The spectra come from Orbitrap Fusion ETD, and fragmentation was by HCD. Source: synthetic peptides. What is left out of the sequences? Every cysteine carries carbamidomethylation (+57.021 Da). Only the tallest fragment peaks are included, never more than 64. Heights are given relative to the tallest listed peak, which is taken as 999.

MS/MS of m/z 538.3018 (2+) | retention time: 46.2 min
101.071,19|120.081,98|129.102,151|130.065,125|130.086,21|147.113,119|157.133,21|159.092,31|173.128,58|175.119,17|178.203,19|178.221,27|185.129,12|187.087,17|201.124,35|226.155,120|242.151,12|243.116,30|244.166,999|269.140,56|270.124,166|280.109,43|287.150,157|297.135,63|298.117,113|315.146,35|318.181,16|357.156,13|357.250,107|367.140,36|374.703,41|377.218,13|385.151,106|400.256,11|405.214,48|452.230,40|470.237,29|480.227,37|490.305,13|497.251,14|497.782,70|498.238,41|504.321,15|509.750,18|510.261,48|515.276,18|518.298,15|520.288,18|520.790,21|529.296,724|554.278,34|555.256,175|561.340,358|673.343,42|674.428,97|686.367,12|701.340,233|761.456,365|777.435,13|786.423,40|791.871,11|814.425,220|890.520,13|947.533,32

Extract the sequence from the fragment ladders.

The precursor is at m/z 538.3018, its charge is 2+, and its neutral mass is 1074.589 Da.

y ladder from the C-terminus, baseline water + proton = 19.018:
y1 147.113: +128.095 = K
y2 244.166: +97.053 = P
y3 357.250: +113.084 = L/I
y4 504.321: +147.071 = F
y5 561.340: +57.019 = G
y6 674.428: +113.088 = L/I
y7 761.456: +87.028 = S
y8 947.533: +186.077 = W
Gap from the last y ion to MH+: 128.06 = Q

The peptide in the match is QWSLGFIPK, at 1074.586 Da by calculation. Note that the steps do not separate L from I.

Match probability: 99%
Peak assignments:
a1: 101.071
Imm-F: 120.081
y1-H2O: 129.102
y1-NH3: 130.086
y1: 147.113
Imm-W: 159.092
int SL-CO: 173.128
int SL: 201.124
y2-H2O: 226.155
y2: 244.166
a2: 287.150
b2-H2O: 297.135
b2-NH3: 298.117
b2: 315.146
int LGF: 318.181
y3: 357.250
b3-NH3: 385.151
int SLGF: 405.214
b4-H2O: 497.251
b4-NH3: 498.238
y4: 504.321
precursor-H2O^2: 529.296
b5-H2O: 554.278
b5-NH3: 555.256
y5: 561.340
y6: 674.428
b6-H2O: 701.340
y7: 761.456
b7-H2O: 814.425
y8: 947.533